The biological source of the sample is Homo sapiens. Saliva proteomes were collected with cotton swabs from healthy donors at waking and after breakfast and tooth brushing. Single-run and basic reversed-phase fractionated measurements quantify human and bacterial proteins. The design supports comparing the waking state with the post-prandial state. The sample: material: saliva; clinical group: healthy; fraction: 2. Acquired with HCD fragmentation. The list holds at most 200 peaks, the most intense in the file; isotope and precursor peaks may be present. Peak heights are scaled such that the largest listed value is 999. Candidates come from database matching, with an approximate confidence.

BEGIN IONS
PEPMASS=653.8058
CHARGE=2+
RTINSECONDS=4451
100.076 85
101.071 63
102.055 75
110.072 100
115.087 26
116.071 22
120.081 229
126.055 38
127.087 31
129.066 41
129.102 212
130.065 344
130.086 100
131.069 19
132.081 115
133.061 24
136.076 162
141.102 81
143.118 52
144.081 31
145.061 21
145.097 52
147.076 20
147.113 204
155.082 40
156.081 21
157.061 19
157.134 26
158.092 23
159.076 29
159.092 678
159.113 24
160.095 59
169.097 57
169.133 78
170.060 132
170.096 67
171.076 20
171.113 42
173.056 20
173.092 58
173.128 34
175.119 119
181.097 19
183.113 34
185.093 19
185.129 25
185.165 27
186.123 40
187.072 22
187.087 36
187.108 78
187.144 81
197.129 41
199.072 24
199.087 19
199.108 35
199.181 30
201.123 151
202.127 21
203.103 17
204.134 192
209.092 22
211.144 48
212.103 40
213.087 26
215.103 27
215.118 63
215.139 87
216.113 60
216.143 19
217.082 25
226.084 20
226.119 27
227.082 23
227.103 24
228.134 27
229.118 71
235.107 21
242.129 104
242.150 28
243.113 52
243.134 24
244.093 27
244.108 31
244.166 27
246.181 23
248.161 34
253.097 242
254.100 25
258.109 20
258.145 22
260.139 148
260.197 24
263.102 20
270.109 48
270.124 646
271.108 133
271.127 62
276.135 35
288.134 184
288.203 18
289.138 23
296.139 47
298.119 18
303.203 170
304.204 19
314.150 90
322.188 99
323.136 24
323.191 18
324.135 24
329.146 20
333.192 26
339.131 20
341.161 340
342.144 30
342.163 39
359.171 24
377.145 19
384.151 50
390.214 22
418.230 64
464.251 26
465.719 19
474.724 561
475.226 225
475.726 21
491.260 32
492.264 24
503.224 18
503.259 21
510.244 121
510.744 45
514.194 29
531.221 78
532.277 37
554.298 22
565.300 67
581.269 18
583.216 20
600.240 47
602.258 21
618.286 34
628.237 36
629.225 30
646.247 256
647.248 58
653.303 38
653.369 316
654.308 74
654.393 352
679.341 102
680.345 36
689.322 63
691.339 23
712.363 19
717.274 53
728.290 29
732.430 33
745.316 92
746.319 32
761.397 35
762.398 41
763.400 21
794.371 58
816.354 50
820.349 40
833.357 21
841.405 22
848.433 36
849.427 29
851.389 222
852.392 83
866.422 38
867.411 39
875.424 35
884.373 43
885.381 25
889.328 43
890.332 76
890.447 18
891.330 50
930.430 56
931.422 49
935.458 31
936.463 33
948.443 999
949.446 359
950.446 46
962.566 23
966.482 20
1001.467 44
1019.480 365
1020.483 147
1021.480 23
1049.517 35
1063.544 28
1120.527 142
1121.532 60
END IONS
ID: WTAPGDNFDVGK, probability 99%
Modified residues: none | Molecular formula: C59H83N15O19 | Theoretical neutral mass: 1305.5990 Da | Precursor mass error: -1.5 ppm | Share of listed intensity explained: 55% | Backbone bonds with an ion: 11 of 11 | Protein match: Calcium-activated chloride channel regulator 4 (CLCA4, Q14CN2) | Position in protein: 774-785 | Precursor neutral mass: 1305.597 Da | Order taken from the database: none
Fragment annotation: 120.081 (Imm-F) | 127.087 (internal PG-CO) | 129.102 (y1-H2O) | 130.086 (y1-NH3) | 141.102 (internal AP-CO) | 145.061 (internal GD-CO) | 145.097 (internal TA-CO) | 147.113 (y1) | 155.082 (internal PG) | 159.092 (Imm-W) | 160.095 (Imm-W isotope) | 169.097 (internal AP) | 173.056 (internal GD) | 173.092 (internal TA) | 186.123 (y2-H2O) | 187.108 (y2-NH3) | 204.134 (y2) | 215.103 (internal DV) | 226.119 (internal APG) | 235.107 (internal FD-CO) | 260.139 (a2) | 263.102 (internal FD) | 270.109 (internal PGD) | 270.124 (b2-H2O) | 271.127 (b2-H2O isotope) | 288.134 (b2) | 289.138 (b2 isotope) | 303.203 (y3) | 304.204 (y3 isotope) | 341.161 (b3-H2O) | 342.163 (b3-H2O isotope) | 359.171 (b3) | 377.145 (internal DNF) | 384.151 (internal PGDN) | 418.230 (y4) | 465.719 (y9-H2O 2+) | 474.724 (y9 2+) | 475.226 (y9 2+ isotope) | 475.726 (y9 2+ 2nd isotope) | 510.244 (y10 2+) | 510.744 (y10 2+ isotope) | 531.221 (internal PGDNF) | 565.300 (y5) | 646.247 (internal PGDNFD) | 647.248 (internal PGDNFD isotope) | 679.341 (y6) | 680.345 (y6 isotope) | 794.371 (y7) | 851.389 (y8) | 852.392 (y8 isotope) | 930.430 (y9-H2O) | 931.422 (y9-NH3) | 948.443 (y9) | 949.446 (y9 isotope) | 950.446 (y9 2nd isotope) | 1001.467 (y10-H2O) | 1019.480 (y10) | 1020.483 (y10 isotope) | 1021.480 (y10 2nd isotope) | 1120.527 (y11) | 1121.532 (y11 isotope)